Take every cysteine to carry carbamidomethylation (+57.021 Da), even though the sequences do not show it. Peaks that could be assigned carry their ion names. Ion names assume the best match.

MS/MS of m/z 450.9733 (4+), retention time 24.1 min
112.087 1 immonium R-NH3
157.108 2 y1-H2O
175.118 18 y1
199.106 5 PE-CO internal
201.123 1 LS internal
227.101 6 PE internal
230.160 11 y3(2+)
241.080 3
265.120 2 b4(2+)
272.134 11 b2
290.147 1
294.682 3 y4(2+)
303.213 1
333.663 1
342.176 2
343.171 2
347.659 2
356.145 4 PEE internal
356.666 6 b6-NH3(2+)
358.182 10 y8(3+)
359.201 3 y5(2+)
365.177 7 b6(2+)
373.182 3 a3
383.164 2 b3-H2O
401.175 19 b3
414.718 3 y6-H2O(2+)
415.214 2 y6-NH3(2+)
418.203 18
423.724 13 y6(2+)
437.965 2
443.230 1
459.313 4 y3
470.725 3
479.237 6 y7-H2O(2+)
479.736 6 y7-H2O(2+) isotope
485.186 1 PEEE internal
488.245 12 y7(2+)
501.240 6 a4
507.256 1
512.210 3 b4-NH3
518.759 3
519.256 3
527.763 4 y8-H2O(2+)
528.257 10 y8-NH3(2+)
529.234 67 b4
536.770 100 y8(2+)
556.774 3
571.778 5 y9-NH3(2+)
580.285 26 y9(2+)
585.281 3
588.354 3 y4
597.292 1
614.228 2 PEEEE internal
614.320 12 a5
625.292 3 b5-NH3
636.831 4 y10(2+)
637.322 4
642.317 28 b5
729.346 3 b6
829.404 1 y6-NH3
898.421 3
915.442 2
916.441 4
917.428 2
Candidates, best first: {"RDEQLSPEEEEKRR": "secure"}
PTMs: none | Bond coverage: 11 of 13 | From protein: Fos-related antigen 2 (FOSL2, P15408) | Residues: 115-128 | Protein's organism: Homo sapiens

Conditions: This sample is of Homo sapiens origin. The protein sample was treated with trypsin for digestion. These are HCD spectra.